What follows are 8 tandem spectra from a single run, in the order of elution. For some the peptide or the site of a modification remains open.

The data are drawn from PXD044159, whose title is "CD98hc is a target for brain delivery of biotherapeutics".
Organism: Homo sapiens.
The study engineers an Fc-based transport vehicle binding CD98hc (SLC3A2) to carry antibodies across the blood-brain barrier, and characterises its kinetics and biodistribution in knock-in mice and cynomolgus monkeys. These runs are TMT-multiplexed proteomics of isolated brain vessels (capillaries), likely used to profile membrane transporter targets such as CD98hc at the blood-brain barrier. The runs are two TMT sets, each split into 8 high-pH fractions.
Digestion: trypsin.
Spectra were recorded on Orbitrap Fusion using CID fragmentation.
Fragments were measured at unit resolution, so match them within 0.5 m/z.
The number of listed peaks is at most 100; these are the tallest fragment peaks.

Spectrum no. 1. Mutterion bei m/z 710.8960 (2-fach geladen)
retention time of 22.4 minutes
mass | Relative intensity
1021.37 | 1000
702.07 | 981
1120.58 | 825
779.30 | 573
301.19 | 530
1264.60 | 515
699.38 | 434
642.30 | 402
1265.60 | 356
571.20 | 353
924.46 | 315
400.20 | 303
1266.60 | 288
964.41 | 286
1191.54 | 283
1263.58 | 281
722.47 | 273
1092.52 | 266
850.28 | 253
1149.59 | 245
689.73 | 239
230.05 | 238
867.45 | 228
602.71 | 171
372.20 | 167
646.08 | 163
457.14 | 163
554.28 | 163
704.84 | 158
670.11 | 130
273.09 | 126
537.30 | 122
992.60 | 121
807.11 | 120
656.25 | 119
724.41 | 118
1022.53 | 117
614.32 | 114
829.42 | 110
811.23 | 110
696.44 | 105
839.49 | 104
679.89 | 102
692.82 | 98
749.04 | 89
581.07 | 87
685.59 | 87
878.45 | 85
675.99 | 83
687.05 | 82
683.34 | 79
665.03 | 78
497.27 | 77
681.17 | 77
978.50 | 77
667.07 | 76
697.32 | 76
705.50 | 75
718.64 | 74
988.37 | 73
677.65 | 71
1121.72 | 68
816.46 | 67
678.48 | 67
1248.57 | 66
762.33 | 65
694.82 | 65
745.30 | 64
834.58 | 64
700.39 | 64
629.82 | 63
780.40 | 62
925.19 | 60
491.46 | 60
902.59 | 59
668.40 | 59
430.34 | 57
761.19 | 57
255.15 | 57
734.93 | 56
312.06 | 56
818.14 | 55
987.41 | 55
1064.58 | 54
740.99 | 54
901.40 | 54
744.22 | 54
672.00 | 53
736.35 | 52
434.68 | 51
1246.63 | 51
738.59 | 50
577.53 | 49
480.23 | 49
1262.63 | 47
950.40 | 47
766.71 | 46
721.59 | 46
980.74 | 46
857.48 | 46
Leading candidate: [TMT6plex]-AVGNAGPAGPAGPR, probability 0.99
Backbone bonds with an ion: 11 of 13
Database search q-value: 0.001
Identified fragments:
255.15 y2-NH3
273.09 a1
301.19 b1
312.06 y3-NH3
372.20 a2
400.20 y4 or b2
457.14 b3
480.23 y5-NH3
497.27 y5
537.30 y6-NH3
554.28 y6 or b4-NH3
571.20 b4
614.32 a5
642.30 b5
699.38 b6
700.39 b6+i
702.07 precursor-H2O²⁺
722.47 y8
762.33 y9-NH3
779.30 y9
780.40 y9+i
867.45 b8
924.46 b9
964.41 y11
1021.37 y12
1022.53 y12+i
1064.58 a11
1092.52 b11
1120.58 y13
1121.72 y13+i
1149.59 b12
1246.63 b13

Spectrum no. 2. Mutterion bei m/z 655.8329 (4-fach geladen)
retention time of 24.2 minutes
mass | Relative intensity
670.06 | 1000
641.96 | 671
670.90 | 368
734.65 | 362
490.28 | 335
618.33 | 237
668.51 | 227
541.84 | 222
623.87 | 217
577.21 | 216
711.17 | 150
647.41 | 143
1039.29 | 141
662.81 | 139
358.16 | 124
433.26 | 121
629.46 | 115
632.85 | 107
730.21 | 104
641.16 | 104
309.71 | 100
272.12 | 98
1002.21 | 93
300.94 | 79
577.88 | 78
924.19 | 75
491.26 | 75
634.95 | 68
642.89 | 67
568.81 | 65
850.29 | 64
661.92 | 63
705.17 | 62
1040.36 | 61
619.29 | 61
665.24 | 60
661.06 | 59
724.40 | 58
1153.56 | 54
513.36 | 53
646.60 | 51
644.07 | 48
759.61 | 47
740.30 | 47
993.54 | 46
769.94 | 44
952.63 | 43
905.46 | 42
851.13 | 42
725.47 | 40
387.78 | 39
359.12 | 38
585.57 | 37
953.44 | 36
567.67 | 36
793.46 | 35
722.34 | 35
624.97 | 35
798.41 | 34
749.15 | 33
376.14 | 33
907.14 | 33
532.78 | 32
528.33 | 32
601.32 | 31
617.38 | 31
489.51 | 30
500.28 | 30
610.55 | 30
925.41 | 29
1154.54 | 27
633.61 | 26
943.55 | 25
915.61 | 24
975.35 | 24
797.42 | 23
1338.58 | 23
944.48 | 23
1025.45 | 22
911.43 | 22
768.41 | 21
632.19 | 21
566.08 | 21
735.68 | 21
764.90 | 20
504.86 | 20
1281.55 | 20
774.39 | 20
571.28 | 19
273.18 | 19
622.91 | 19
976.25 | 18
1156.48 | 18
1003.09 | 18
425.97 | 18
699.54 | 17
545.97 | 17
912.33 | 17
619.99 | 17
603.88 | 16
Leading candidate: [TMT6plex]-GAP[Oxidation]GPDGNNGAQGP[Oxidation]P[Oxidation]GPQGVQGGK[TMT6plex], probability 0.65; or [TMT6plex]-GAP[Oxidation]GPDGNNGAQGPP[Oxidation]GP[Oxidation]QGVQGGK[TMT6plex], probability 0.10; or none of these, probability 0.25
Identified fragments (best match):
309.71 y4²⁺
358.16 b2
359.12 b2+i
376.14 y1
433.26 y2
490.28 y3
491.26 y3+i
528.33 b4
541.84 b10²⁺
577.21 b11²⁺
618.33 y4
619.29 y4+i
641.16 b12²⁺
670.06 b13²⁺
722.34 b6-H2O
734.65 y13²⁺
740.30 b6
769.94 y14²⁺
774.39 y6
797.42 b7
798.41 y15²⁺
911.43 b8
1002.21 b20²⁺
1025.45 b9
1153.56 b11
1154.54 b11+i
1281.55 b12
1338.58 b13

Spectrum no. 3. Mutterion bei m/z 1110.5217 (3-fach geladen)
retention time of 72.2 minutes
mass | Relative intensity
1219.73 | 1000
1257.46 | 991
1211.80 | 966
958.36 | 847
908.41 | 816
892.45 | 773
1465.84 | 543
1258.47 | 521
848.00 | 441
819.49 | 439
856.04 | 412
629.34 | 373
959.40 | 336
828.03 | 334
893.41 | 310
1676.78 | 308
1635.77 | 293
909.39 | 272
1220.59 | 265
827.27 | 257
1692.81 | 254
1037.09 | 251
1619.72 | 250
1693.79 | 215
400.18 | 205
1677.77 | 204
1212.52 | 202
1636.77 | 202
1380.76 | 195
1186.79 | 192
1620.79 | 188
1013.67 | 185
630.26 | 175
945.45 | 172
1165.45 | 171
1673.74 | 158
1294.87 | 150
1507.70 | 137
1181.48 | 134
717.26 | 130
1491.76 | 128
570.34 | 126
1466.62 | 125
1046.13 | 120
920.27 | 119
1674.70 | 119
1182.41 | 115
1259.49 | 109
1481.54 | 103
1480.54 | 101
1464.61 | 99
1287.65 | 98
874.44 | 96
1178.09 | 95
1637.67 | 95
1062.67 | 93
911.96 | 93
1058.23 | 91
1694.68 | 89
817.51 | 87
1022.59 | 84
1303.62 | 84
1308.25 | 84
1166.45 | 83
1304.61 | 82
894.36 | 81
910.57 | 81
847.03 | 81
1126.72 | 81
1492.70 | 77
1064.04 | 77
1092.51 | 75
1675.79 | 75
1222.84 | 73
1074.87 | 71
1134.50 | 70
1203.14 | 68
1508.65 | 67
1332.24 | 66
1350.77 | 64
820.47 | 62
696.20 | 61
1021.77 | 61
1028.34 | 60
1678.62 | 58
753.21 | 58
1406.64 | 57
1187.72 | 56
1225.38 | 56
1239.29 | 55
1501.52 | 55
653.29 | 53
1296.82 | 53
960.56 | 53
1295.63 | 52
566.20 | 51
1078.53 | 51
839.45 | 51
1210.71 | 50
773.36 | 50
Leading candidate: [TMT6plex]-GLP[Oxidation]GPP[Oxidation]GAP[Oxidation]GPQGFQGPPGEP[Oxidation]GEP[Oxidation]GASGP[Oxidation]MGPR, probability 0.25; or none of these, probability 0.75
Identified fragments:
400.18 b2
570.34 b4
629.34 y13²⁺
630.26 y6
717.26 y7
819.49 y17²⁺
827.27 y9-H2O
847.03 b16²⁺
848.00 y18²⁺
908.41 b8
909.39 b8+i
911.96 y19²⁺
958.36 y10
959.40 y10+i
1037.09 b20²⁺
1078.53 b10
1126.72 y23²⁺
1186.79 b23²⁺
1211.80 y25²⁺
1257.46 y13
1258.47 y13+i
1303.62 b12
1304.61 b12+i
1332.24 y28²⁺
1350.77 b27²⁺
1380.76 y29²⁺
1465.84 y31²⁺
1507.70 b14
1508.65 b14+i
1635.77 b15
1636.77 b15+i
1692.81 b16
1693.79 b16+i

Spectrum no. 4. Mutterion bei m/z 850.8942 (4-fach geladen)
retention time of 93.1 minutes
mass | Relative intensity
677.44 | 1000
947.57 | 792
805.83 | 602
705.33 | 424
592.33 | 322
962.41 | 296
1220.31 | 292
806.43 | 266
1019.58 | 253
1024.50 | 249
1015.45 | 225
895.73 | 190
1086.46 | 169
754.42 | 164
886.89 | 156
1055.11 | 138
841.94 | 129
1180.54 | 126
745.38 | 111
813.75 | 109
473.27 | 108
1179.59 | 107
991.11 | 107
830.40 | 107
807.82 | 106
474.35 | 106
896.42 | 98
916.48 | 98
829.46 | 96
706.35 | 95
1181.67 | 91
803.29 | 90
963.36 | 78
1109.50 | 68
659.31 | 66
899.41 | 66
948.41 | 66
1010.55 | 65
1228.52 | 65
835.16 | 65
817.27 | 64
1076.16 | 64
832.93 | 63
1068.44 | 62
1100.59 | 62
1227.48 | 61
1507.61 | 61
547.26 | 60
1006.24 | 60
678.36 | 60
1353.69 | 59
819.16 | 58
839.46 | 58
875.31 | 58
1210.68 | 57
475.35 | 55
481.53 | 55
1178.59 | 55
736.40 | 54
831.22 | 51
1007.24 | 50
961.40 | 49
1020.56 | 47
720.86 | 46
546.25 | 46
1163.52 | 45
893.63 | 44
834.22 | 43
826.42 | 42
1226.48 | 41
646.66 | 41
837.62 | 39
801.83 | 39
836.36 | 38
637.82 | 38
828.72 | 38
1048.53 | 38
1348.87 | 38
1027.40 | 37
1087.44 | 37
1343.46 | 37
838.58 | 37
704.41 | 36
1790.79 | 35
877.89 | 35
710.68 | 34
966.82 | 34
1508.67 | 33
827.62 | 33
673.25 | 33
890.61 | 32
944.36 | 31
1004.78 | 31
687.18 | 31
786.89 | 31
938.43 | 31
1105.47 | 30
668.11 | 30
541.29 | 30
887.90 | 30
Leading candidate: [TMT6plex]-DAMGTP[Oxidation]GSP[Oxidation]GC[Carbamidomethyl]AGSP[Oxidation]GLP[Oxidation]GSP[Oxidation]GPP[Oxidation]GPP[Oxidation]GDIVFR, probability 0.65; or [TMT6plex]-DAMGTP[Oxidation]GSP[Oxidation]GC[Carbamidomethyl]AGSP[Oxidation]GLP[Oxidation]GSP[Oxidation]GPP[Oxidation]GP[Oxidation]PGDIVFR, probability 0.05; or none of these, probability 0.30
Identified fragments (best match):
547.26 b3
592.33 y11²⁺
677.44 y13²⁺
705.33 b5
754.42 b14²⁺
805.83 y16²⁺
830.40 b16-H2O²⁺
839.46 b16²⁺
875.31 b7
886.89 b17-H2O²⁺
895.73 b17²⁺
916.48 y8
947.57 y19²⁺
962.41 b8
963.36 b8+i
991.11 y20²⁺
1015.45 b20-H2O²⁺
1019.58 y21²⁺
1024.50 b20²⁺
1055.11 y22²⁺
1086.46 y10
1087.44 y10+i
1109.50 b22²⁺
1163.52 y24²⁺
1220.31 y25²⁺
1353.69 y13
1507.61 b14
1508.67 b14+i
1790.79 b17

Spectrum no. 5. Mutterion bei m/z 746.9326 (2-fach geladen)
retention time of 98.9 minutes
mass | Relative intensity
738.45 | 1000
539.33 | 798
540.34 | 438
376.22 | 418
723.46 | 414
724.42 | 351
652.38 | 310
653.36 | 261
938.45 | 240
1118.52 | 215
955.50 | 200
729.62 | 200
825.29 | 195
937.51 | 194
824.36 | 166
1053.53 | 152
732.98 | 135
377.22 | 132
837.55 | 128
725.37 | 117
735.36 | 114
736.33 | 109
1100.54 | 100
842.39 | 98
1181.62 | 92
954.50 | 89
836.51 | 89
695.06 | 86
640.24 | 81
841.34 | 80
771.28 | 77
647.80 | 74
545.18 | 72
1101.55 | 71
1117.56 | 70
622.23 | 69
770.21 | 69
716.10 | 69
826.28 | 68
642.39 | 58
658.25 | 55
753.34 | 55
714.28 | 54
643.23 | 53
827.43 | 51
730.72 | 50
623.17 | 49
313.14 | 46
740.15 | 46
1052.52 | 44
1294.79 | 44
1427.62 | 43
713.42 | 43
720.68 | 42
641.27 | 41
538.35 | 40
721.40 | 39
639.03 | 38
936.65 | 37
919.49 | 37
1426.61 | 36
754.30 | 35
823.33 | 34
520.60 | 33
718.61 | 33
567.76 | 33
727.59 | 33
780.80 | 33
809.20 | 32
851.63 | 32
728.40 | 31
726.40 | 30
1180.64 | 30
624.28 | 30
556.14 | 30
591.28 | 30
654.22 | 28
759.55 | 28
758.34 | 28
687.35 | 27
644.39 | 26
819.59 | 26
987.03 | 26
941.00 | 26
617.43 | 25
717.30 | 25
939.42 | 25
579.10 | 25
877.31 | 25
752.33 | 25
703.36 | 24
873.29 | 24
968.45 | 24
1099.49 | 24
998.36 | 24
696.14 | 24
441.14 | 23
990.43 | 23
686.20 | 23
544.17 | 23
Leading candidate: QALQDTLALYK[TMT6plex], probability 0.99
Backbone bonds with an ion: 8 of 10
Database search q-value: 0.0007
Identified fragments:
313.14 b3
376.22 y1
377.22 y1+i
441.14 b4
539.33 y2
556.14 b5
640.24 b6-NH3
641.27 b6-NH3+i
652.38 y3
723.46 y4
752.33 b7-H2O
753.34 b7-NH3
754.30 b7-NH3+i
823.33 b8-H2O
824.36 b8-NH3
836.51 y5
841.34 b8
919.49 y6-H2O
937.51 y6
954.50 b9
1052.52 y7
1099.49 b10-H2O
1100.54 b10-NH3
1101.55 b10-NH3+i
1117.56 b10
1180.64 y8

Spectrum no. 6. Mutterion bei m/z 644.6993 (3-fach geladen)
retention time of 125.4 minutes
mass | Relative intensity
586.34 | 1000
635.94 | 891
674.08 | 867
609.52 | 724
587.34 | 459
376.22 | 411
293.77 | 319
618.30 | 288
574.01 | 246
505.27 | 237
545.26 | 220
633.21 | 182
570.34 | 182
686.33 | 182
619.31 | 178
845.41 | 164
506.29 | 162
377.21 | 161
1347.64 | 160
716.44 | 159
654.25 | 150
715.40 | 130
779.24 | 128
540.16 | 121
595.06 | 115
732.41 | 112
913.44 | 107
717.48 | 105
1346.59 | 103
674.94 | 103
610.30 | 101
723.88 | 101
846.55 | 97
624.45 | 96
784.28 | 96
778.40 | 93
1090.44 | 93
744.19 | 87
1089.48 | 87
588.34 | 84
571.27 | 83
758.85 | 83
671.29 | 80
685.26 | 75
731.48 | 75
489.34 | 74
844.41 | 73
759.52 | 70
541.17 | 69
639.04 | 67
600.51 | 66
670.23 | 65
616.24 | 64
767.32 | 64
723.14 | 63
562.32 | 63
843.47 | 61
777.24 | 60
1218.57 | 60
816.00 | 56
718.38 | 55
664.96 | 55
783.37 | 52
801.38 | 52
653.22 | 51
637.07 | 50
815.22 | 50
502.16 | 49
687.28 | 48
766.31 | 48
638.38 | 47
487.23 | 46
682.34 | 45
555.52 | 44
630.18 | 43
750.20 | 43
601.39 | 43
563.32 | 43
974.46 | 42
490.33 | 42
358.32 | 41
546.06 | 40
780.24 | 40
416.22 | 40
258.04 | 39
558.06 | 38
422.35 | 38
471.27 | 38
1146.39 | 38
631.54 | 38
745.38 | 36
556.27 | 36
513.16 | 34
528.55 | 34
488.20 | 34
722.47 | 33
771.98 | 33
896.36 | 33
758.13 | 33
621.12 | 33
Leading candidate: [TMT6plex]-GLAVFQDEGAEPLK[TMT6plex], probability 0.99
Backbone bonds with an ion: 9 of 13
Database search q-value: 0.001
Identified fragments:
293.77 y3²⁺
376.22 y1
489.34 y2
545.26 b8²⁺
570.34 b4
571.27 b4+i
574.01 b9²⁺
586.34 y3
587.34 y3+i
609.52 b10²⁺
674.08 b11²⁺
715.40 y4
731.48 y11²⁺
779.24 b13²⁺
843.47 y6
845.41 b6
846.55 b6+i
1089.48 b8
1346.59 b11

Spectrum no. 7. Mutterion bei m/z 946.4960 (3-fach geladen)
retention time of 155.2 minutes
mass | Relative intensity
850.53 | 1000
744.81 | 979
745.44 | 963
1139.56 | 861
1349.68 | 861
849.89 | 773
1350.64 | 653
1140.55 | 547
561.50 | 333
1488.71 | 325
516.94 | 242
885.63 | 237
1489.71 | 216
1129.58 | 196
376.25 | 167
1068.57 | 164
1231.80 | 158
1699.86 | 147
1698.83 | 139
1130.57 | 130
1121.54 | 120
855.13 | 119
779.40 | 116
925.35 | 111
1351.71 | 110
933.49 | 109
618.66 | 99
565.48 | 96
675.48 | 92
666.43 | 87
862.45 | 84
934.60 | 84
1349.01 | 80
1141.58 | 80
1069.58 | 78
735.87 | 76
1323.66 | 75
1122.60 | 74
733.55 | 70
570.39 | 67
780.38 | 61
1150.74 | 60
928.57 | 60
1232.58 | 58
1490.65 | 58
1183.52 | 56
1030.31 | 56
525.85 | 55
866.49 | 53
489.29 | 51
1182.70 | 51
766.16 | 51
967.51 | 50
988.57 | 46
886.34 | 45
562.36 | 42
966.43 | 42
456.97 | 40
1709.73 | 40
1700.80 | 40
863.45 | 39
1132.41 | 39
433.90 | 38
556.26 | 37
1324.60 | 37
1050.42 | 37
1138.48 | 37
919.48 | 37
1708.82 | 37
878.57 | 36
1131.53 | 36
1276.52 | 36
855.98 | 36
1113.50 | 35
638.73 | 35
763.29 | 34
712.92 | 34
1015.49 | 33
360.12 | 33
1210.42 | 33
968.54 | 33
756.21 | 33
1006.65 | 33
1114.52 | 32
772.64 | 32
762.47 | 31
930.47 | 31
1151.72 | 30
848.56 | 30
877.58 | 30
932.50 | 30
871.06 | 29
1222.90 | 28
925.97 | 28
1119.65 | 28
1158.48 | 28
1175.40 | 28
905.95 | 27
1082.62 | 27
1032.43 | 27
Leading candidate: [TMT6plex]-SYWLSTTAPLPMMPVAEDEIK[TMT6plex], probability 0.99
Backbone bonds with an ion: 12 of 20
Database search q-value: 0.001
Identified fragments:
376.25 y1
489.29 y2
516.94 y7²⁺
565.48 y8²⁺
666.43 b10-H2O²⁺ or b3
675.48 b10²⁺
744.81 y11²⁺
779.40 b4
849.89 y13²⁺
855.13 b13²⁺
862.45 y5
863.45 y5+i
866.49 b5
885.63 y14²⁺
933.49 y6
967.51 b6
968.54 b6+i
988.57 b16²⁺
1015.49 y7-NH3
1068.57 b7
1069.58 b7+i
1121.54 b8-H2O
1122.60 b8-H2O+i
1129.58 y8
1130.57 y8+i
1139.56 b8
1140.55 b8+i
1231.80 b20²⁺
1349.68 b10
1350.64 b10+i
1488.71 y11
1489.71 y11+i
1698.83 y13
1699.86 y13+i
1708.82 b13
1709.73 b13+i

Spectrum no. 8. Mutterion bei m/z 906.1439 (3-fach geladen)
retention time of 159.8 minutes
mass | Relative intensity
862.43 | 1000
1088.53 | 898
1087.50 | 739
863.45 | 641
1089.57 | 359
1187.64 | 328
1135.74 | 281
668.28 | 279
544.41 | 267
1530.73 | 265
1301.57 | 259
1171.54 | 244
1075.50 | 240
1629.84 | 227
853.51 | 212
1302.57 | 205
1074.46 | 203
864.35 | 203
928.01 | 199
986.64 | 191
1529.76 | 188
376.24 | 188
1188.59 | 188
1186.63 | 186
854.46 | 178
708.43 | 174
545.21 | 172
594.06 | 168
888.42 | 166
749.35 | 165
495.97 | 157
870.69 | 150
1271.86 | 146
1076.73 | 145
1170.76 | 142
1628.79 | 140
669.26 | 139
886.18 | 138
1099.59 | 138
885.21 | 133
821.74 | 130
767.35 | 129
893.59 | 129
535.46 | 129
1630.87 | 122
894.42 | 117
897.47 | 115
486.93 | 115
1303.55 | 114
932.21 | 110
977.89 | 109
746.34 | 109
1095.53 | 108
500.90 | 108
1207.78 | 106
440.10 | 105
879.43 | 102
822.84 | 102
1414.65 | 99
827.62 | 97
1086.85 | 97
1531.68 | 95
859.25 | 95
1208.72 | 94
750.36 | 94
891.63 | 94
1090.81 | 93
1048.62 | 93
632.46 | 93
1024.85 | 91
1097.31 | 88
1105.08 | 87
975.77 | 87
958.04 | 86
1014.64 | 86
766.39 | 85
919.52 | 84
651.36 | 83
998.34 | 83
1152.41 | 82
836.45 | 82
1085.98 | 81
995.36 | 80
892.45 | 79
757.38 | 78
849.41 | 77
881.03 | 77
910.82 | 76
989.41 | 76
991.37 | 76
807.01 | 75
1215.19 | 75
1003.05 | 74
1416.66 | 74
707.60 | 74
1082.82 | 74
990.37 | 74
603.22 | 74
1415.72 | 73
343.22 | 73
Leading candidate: [TMT6plex]-IYNEIPDIN[Deamidated]LDVPHSYSVLER, probability 0.80; or [TMT6plex]-IYN[Deamidated]EIPDINLDVPHSYSVLER, probability 0.15
Identified fragments (best match):
343.22 b1
544.41 y9²⁺
594.06 y10²⁺
651.36 y11²⁺
749.35 b4
750.36 b4+i
766.39 y6
853.51 y7
862.43 b5
863.45 b5+i
879.43 y15²⁺
928.01 y16²⁺
1074.46 b7
1087.50 y9
1186.63 y10
1187.64 b8 or y20²⁺
1271.86 b20²⁺
1301.57 y11
1414.65 y12
1415.72 b10
1416.66 b10+i
1529.76 y13
1530.73 b11
1531.68 b11+i
1629.84 b12
1630.87 b12+i